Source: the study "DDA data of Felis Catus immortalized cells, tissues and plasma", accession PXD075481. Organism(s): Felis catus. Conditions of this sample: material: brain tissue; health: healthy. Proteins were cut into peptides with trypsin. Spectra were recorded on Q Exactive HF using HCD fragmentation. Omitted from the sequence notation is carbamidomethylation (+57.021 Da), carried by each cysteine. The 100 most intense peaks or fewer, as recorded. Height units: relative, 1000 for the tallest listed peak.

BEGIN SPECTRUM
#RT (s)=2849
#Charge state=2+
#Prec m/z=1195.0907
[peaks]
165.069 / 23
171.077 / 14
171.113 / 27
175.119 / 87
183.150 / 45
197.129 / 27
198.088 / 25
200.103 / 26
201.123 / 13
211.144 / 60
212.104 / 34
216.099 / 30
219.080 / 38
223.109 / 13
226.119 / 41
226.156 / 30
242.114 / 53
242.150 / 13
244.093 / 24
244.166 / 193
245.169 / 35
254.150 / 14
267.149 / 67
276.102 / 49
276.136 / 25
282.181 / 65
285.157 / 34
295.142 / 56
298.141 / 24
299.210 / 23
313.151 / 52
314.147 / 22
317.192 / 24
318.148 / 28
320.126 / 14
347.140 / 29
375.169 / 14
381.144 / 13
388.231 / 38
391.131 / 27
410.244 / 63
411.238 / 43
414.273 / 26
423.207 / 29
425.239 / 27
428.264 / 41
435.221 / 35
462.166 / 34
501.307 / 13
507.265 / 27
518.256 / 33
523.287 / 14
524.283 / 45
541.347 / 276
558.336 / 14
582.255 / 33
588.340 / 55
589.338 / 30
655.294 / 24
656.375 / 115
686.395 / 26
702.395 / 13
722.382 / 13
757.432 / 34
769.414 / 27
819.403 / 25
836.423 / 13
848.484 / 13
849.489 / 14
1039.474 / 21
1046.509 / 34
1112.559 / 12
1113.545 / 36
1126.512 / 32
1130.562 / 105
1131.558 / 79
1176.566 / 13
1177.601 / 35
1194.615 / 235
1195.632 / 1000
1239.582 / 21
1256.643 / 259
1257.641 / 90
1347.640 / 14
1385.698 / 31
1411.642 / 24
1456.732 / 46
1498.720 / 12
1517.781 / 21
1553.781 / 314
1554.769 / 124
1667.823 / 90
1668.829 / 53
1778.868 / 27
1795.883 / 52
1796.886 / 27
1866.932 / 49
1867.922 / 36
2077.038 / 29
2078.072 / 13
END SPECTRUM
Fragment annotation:
- y1, 175.119
- y3, 317.192
- y4, 388.231
- y6, 558.336
- y8, 686.395
- y9, 757.432
- y11, 1046.509
- y13, 1256.643
- y14, 1385.698
- y15, 1456.732
- y16, 1553.781
- y17, 1667.823
- y18, 1795.883
- y19, 1866.932
- y21, 2077.038
- b3, 242.114
- b4, 313.151
- b6, 523.287
- b8, 722.382
- b9, 836.423
- y18-NH3, 1778.868
- b4-H2O, 295.142
- b9-NH3, 819.403
- a4, 285.157
- internal AGA, 200.103
- internal PGA, 226.119
- internal AAV, 242.150
- internal APL, 282.181
- internal PAE, 298.141
- internal AQN, 314.147
- internal PLAQN, 524.283
- y13 13C, 1257.641
- y17 13C, 1668.829
- y18 13C, 1796.886
- y19 13C, 1867.922
Peptide: SPGAPLAQNPAEPLCEAGAAVAAAR
Match probability: 99%
Modified residues: only the fixed ones
Monoisotopic mass: 2388.1856 Da
Precursor error: -7.8 ppm
Bonds covered: 16 of 24
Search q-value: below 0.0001
Protein: Microtubule associated protein 1A (MAP1A, A0ABI7Z5R3)
Observed mass: 2388.167 Da
Residues whose order the peaks leave open: S1-G3, P5-L6, P13-L14, C15-E16, G18-A19, A20-V21